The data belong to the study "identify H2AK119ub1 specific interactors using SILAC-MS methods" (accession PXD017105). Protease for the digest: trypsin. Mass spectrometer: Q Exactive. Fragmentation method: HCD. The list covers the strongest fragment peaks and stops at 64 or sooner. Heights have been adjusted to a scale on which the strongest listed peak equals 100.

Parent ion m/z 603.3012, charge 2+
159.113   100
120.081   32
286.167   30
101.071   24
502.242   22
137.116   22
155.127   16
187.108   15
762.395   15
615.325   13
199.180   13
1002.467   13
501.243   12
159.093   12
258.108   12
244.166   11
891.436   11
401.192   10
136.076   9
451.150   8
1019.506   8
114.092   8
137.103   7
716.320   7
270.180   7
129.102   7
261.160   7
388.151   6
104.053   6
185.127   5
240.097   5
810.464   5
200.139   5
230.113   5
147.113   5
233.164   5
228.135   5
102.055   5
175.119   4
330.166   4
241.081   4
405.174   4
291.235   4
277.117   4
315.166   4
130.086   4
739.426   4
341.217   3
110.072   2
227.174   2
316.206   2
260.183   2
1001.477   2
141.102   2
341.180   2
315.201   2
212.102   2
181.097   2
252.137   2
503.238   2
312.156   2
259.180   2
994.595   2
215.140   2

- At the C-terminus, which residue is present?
  Lysine (K)

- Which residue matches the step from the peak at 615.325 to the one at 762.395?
  The observed gap, 147.070, agrees with the residue mass of phenylalanine (F), 147.068.

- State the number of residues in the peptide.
  The peptide has 10 residues.

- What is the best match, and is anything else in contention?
  SVQEFLTDMK(+8) (near certain, 99%)

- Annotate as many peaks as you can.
  Q immonium = 101.07, E immonium = 102.06, M immonium = 104.05, F immonium = 120.08, y1-H2O = 137.12, y1 = 155.13, a2 = 159.11, b2 = 187.11, int(VQ-CO) = 200.14, int(LT) = 215.14, int(VQ) = 228.14, int(QE-CO) = 230.11, int(FL-CO) = 233.16, int(QE-H2O) = 240.10, int(QE) = 258.11, int(FL) = 261.16, int(EF) = 277.12, y2 = 286.17, int(LTD-H2O) = 312.16, b3 = 315.17, int(LTD) = 330.17, y3 = 401.19, int(QEF) = 405.17, y8-H2O(2+) = 501.24, y4 = 502.24, y5 = 615.33, y6 = 762.40, y7 = 891.44, y8-H2O = 1001.48, y8-NH3 = 1002.47

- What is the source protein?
  Tyrosine-protein kinase BAZ1B (BAZ1B, Q9UIG0), residues 1400 to 1409.

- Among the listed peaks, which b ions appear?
  b2 and b3.